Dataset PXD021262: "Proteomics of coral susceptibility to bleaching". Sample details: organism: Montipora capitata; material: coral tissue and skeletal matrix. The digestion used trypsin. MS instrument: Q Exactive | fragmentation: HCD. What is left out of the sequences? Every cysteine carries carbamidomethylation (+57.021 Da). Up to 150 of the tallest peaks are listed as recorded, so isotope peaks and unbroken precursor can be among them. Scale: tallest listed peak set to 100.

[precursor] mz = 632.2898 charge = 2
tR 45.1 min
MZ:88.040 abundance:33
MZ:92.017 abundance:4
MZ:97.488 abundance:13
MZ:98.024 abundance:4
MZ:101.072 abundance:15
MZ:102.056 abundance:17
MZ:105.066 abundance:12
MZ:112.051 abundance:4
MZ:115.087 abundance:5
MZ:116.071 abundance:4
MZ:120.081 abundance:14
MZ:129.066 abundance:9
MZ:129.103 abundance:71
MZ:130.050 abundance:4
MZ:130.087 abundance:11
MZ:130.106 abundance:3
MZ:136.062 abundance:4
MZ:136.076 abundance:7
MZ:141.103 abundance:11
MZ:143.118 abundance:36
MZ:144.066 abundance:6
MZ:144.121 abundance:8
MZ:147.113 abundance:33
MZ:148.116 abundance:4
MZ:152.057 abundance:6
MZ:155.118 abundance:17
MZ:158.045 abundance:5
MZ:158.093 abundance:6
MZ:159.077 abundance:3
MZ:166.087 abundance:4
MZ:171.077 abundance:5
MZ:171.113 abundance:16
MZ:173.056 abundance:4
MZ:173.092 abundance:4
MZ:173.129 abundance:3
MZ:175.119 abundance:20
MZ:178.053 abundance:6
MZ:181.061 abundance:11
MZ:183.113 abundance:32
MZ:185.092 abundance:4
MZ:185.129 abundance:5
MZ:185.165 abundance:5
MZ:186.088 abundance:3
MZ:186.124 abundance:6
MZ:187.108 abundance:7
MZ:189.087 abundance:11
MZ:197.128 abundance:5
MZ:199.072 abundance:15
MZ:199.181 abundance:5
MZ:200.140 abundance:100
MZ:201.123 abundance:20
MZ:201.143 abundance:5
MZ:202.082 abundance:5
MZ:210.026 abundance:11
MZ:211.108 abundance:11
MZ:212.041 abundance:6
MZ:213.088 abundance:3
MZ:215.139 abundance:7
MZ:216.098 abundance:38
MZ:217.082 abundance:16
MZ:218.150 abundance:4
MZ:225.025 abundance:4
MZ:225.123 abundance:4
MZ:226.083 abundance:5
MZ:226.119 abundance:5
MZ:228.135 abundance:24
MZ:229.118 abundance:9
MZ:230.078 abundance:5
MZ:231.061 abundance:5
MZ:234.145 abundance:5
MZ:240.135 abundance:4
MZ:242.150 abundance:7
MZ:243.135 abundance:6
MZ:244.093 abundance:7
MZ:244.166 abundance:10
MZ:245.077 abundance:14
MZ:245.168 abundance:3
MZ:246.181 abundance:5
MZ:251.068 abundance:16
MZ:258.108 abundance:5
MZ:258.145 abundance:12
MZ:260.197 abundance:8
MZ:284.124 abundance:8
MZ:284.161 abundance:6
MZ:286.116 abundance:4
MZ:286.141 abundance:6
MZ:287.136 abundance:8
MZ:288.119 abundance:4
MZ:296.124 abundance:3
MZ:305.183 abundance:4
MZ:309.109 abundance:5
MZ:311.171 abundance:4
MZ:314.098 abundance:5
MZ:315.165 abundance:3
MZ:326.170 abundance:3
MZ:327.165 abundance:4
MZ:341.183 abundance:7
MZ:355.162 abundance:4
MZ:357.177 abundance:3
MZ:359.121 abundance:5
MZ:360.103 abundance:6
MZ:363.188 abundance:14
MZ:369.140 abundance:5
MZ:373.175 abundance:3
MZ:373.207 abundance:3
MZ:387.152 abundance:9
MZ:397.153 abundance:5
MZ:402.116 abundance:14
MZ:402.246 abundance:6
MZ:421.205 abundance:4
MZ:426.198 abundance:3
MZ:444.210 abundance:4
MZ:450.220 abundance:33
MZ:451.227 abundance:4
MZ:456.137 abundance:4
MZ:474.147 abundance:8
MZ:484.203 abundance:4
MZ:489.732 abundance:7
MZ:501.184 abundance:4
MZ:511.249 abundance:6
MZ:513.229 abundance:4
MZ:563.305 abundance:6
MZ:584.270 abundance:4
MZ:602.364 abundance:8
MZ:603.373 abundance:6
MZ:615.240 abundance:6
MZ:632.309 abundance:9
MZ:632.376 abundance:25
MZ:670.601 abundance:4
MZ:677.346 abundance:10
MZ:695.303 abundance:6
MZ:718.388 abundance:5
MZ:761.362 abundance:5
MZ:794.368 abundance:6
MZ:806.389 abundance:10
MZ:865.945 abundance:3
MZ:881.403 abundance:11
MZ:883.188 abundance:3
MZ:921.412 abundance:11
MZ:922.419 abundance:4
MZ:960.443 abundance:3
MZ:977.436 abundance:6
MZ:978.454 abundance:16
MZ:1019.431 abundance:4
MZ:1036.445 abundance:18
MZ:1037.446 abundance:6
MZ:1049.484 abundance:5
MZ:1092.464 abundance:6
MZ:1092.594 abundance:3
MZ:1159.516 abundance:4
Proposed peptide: NLDDENISSEK 0.99
Modifications: none
Monoisotopic mass: 1262.5626 Da
Mass error: +1.9 ppm
Intensity explained: 34%
Bonds covered: 8 of 10
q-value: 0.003
Cleavage: one end was not made by the enzyme
Fragment matches:
| m/z | ion |
|---|---|
| 88.040 | immonium D |
| 102.056 | immonium E |
| 129.103 | y1-H2O |
| 130.087 | y1-NH3 |
| 130.106 | y1-H2O isotope |
| 147.113 | y1 |
| 148.116 | y1 isotope |
| 200.140 | a2 |
| 201.143 | a2 isotope |
| 211.108 | b2-NH3 |
| 228.135 | b2 |
| 258.145 | y2-H2O |
| 315.165 | a3 |
| 357.177 | int. ENI |
| 359.121 | int. DEN |
| 360.103 | int. DDE |
| 363.188 | y3 |
| 444.210 | int. ENIS |
| 450.220 | y4 |
| 451.227 | y4 isotope |
| 474.147 | int. DDEN |
| 563.305 | y5 |
| 677.346 | y6 |
| 806.389 | y7 |
| 921.412 | y8 |
| 922.419 | y8 isotope |
| 1036.445 | y9 |
| 1037.446 | y9 isotope |